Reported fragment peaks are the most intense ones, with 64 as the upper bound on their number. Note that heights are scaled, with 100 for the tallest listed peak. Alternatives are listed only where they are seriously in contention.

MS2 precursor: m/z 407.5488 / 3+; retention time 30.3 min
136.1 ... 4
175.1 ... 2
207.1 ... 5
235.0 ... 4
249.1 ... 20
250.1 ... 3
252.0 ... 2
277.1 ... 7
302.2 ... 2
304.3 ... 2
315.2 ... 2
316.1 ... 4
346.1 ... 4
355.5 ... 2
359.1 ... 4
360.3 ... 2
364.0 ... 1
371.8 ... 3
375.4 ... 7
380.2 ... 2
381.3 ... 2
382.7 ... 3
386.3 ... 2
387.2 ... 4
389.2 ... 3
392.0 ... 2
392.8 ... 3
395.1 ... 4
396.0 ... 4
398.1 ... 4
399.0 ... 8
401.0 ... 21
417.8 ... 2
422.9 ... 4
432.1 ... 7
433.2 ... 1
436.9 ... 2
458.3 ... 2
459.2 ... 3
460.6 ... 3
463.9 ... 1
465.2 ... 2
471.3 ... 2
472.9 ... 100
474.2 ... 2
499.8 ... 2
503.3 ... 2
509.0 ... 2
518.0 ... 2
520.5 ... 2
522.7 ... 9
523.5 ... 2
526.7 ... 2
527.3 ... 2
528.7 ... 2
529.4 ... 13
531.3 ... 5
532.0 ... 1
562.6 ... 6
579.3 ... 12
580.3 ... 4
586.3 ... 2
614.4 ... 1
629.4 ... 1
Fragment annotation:
359.1  y3 +PDK
586.3  y5 +NL
371.8  y6++ +R
472.9  y8++ +SD
529.4  y9++ +I
277.1  b2 +YI
249.1  a2
Candidate: YISDRNLPDK, highly likely
Chemical formula: C53H85N15O18; Precursor error: +4.0 ppm; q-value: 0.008; Measured neutral mass: 1219.625 Da; Order not fixed by the main ion series: S3-D4, N6-L7, P8-K10

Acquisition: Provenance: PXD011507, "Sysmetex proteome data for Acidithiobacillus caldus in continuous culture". Source organism: Acidithiobacillus caldus. Recorded for this sample: strain: DSM 8584; genome: GCF_000175575.2; setting: axenic continuous culture, 38 °C; medium: Mackintosh basal salt medium with 5 mM potassium tetrathionate, pH 2.0. Digestion of the proteins employed trypsin. The instrument in this experiment was LTQ Orbitrap Elite; ions were fragmented by CID. Expect fragment mass errors of up to 0.5 m/z.